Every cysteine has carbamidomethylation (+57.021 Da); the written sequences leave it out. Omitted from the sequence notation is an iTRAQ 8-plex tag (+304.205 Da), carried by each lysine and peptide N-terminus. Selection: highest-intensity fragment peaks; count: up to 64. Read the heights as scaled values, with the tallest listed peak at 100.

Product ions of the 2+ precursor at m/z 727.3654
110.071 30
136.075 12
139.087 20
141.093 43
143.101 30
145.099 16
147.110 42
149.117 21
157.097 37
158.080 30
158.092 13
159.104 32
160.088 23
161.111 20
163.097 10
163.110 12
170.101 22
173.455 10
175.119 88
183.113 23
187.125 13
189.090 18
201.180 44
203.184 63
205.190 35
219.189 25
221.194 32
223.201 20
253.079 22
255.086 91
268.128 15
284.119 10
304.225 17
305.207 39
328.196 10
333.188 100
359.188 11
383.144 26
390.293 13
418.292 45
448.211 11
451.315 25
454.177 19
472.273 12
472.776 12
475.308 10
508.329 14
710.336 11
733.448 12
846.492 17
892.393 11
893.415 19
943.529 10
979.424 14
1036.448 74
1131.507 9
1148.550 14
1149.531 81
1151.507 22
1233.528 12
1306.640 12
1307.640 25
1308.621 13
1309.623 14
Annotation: 175.119 -> y1, 333.188 -> y3, 448.211 -> y4, 892.393 -> y8, 979.424 -> y9, 1036.448 -> y10, 418.292 -> b1, 158.092 -> y1-NH3
Assignment: IGSGCNLDSAR
Probability correct: 0.99
PTMs: only the fixed ones; Chemical formula: C51[13C]7H100N19[15N]O21S; Mass error: -9.3 ppm; Cleavages seen: 6 of 10; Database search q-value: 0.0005; Precursor neutral mass: 1452.716 Da

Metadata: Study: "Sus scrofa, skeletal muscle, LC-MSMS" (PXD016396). The sample is from Sus scrofa domesticus. The digesting enzyme was trypsin. Precursors were fragmented using HCD; instrument: Orbitrap Fusion.